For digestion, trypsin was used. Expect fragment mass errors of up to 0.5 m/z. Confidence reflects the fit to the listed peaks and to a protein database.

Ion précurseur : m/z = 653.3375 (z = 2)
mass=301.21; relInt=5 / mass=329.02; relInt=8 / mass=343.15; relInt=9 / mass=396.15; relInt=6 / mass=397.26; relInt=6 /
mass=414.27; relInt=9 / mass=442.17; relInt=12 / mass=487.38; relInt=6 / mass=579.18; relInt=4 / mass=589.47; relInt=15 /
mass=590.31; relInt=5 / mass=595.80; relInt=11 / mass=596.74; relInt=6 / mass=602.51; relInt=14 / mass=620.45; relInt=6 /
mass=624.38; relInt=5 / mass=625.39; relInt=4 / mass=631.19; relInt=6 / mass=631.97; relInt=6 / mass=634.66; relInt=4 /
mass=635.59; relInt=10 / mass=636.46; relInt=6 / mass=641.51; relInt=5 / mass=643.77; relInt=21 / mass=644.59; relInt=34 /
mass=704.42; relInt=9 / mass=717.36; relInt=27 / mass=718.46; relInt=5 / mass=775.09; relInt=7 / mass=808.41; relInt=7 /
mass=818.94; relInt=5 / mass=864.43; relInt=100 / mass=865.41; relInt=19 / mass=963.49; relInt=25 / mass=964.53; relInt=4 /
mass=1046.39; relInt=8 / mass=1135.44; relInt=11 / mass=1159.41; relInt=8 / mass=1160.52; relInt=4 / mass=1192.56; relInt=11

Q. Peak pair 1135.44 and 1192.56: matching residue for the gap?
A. The gap amounts to 57.12; the matching residue is glycine (G) at residue mass 57.02.

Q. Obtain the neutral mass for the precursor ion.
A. Computed: 1304.660 Da. Method: (m/z − 1.00728) × 2.

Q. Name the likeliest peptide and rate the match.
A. IGGDVFDDNIIK
Confidence: 99%
Other contenders: none

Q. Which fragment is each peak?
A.
b4 343.15
a5 414.27
b5 442.17
y4 487.38
b6 589.47
b6 isotope 590.31
y5 602.51
precursor-H2O 2+ 644.59
b7 704.42
y6 717.36
y6 isotope 718.46
y7 864.43
y7 isotope 865.41
y8 963.49
y8 isotope 964.53
b10 1046.39
y10 1135.44
b11 1159.41
b11 isotope 1160.52
y11 1192.56

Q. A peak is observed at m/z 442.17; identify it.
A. The peak at m/z 442.17 is assigned to b5, which represents the first 5 residues (IGGDV), charge 1+.

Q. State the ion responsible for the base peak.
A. m/z 864.43 represents y7, namely the last 7 residues (FDDNIIK), charge 1+.